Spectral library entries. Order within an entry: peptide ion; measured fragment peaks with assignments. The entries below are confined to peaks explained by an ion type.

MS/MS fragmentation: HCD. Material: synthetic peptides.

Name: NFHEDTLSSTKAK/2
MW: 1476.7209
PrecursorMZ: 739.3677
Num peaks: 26
110.071 49 Imm-H
129.102 58 y1-H2O
147.113 32 y1
218.150 99 y2
234.123 74 a2
381.166 59 b3-H2O
399.178 212 b3
528.221 119 b4
599.806 47 y11-H2O++
608.812 999 y11++
621.357 61 y6
643.248 69 b5
657.308 44 b12-H2O++
666.313 177 b12++
682.345 158 y12++
730.364 334 parent-H2O++
730.858 792 parent-NH3++
734.443 33 y7
835.486 100 y8
839.366 36 b7-H2O
857.380 60 b7
950.514 138 y9
1079.557 247 y10
1114.480 36 b10-H2O
1216.614 97 y11
1260.581 61 b11
Est. probability: 0.99

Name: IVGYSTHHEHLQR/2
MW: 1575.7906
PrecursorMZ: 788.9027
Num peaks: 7
303.181 260 y2
645.306 95 y10-H2O++
732.360 457 y12++
819.419 999 y6
895.446 145 b8
956.498 426 y7
1057.527 173 y8
Est. probability: 0.98